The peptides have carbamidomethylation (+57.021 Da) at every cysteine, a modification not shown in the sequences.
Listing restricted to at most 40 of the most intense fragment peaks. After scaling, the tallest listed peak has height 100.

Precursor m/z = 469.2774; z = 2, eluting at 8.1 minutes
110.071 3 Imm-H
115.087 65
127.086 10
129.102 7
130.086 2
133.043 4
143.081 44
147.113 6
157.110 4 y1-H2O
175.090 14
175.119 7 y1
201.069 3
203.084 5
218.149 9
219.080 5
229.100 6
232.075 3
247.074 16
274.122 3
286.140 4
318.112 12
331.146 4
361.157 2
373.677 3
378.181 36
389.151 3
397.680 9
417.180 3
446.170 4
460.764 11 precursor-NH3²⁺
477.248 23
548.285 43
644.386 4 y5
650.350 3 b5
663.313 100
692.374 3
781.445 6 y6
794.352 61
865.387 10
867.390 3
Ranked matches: {"RHWVALR": "85%", "RQRHAAAK": "5%"}
The evidence is split between these peptides.
Modified residues: none; Elemental formula: C43H68N16O8; Calculated mass: 936.5406 Da; Mass error: -0.4 ppm; Matched intensity: 7%; Backbone bonds with an ion: 4 of 6; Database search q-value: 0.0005; From protein: Josephin-2 (JOSD2, Q8TAC2); Protein positions: 124-130; Species: Homo sapiens

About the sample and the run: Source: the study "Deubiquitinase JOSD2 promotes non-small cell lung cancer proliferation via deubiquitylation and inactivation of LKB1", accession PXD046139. The sample is from Homo sapiens. The sample: material: cell lysate affinity pull-down. Digestion was done with trypsin. Instrument: Q Exactive Plus; fragmentation: HCD.